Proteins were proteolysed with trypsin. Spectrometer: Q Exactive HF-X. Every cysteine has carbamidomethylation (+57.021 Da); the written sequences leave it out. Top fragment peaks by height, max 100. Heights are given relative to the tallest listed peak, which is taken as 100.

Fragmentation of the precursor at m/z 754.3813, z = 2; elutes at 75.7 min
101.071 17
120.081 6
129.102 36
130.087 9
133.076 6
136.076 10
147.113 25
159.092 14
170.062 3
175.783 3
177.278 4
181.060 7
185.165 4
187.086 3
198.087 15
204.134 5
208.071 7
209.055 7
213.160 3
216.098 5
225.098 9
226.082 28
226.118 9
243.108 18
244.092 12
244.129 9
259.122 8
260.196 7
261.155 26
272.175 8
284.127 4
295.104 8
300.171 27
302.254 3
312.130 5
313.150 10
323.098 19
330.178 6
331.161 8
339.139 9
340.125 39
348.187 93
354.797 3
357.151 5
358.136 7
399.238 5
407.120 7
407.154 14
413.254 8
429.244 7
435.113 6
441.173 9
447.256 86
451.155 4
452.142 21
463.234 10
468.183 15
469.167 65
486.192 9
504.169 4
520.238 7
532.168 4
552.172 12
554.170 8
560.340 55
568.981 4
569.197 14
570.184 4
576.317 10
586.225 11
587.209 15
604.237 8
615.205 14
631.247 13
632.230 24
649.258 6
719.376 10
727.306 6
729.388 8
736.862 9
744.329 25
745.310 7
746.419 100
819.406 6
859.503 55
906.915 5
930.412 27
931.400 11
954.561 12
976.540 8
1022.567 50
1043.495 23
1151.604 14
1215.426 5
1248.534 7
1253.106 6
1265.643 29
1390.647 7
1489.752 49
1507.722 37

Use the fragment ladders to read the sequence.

With m/z 754.3813 and charge 2+, the precursor has a neutral mass of 1506.748 Da.

From a start of water plus a proton (19.018), the y ions read from the C-terminal end:
y1 147.113: +128.095 = K
y2 261.155: +114.042 = N
y3 348.187: +87.032 = S
y4 447.256: +99.069 = V
y5 560.340: +113.084 = L/I
y6 746.419: +186.079 = W
y7 859.503: +113.084 = L/I
y8 1022.567: +163.064 = Y
y9 1151.604: +129.037 = E
y10 1265.643: +114.039 = N
Step from the final y ion to the whole peptide (MH+): 242.11 = tentatively E + L/I, or N + Q, order unknown

With a proton (1.007) as the starting point, the b ladder from the N-terminus reads:
b2 243.108: +242.101 = tentatively N + Q, order unknown
b3 357.151: +114.043 = N
b4 486.192: +129.041 = E
b5 649.258: +163.066 = Y

The steps fix [242.101 Da]NEYLWLVSNK, where a mass stands for residues that they leave open. Each L may be isoleucine.

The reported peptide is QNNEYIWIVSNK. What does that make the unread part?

The gap of 242.101 is QN, calculated 242.102.
The peptide's calculated mass is 1506.747 Da.

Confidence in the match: almost certain, 99%
Explained peaks:
y1	147.113
y2	261.155
y3	348.187
y4	447.256
y5	560.340
y6	746.419
y7	859.503
y8	1022.567
y9	1151.604
y10	1265.643
b2	243.108
b3	357.151
b4	486.192
b5	649.258
y1-18	129.102
y1-17	130.087
y2-17	244.129
y3-18	330.178
y3-17	331.161
y4-18	429.244
y6-17	729.388
b2-18	225.098
b2-17	226.082
b3-18	339.139
b3-17	340.125
b4-18	468.183
b4-17	469.167
b5-18	631.247
b5-17	632.230
b6-18	744.329
b6-17	745.310
b7-18	930.412
b7-17	931.400
b8-18	1043.495
a1	101.071
int(IV-28)	185.165
int(IV)	213.160
int(NE-28)	216.098
int(NE)	244.092
int(IW-28)	272.175
int(IW)	300.171
int(NNE)	358.136
int(WIV)	399.238
int(NEY)	407.154
int(IWI)	413.254
int(YIW)	463.234
int(NEYI)	520.238
int(YIWI)	576.317
Imm-Y	136.076
Imm-W	159.092